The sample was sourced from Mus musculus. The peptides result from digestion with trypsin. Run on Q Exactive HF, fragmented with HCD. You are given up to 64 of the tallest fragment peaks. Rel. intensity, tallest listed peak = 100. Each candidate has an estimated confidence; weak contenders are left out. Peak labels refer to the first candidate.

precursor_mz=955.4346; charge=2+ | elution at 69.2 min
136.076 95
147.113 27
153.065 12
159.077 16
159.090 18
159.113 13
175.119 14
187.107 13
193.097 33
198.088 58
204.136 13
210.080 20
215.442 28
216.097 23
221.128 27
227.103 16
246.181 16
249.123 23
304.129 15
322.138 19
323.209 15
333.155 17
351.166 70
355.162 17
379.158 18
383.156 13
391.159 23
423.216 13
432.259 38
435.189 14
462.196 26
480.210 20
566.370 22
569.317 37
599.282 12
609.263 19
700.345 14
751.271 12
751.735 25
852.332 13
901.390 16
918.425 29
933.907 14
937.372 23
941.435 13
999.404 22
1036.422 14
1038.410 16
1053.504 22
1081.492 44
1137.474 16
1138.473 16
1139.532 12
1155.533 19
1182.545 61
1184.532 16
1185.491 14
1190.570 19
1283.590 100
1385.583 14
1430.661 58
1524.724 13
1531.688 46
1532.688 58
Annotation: y1 +K = 147.113; y2 +V = 246.181; y3 +W = 432.259; y4 +H = 569.317; y6 +W[Oxidation]M[Oxidation] = 918.425; y7 +Y = 1081.492; y8 +T = 1182.545; y9 +T = 1283.590; y10 +F = 1430.661; y11 +T = 1531.688; b2 +AS = 159.077; b3 +G = 216.097; b4 +Y = 379.158; b5 +T = 480.210; y6-NH3 = 901.390; b3-H2O = 198.088; b5-H2O = 462.196; b6-H2O = 609.263; a4 = 351.166; int. TF-CO = 221.128; int. TF = 249.123; int. GYT-H2O = 304.129; int. GYT = 322.138; int. HWV = 423.216; imm(Y) = 136.076; imm(W) = 159.090; y11 isotope = 1532.688
Ranked matches: {"ASGYTFTTYW[Oxidation]M[Oxidation]HWVK": "leaning"}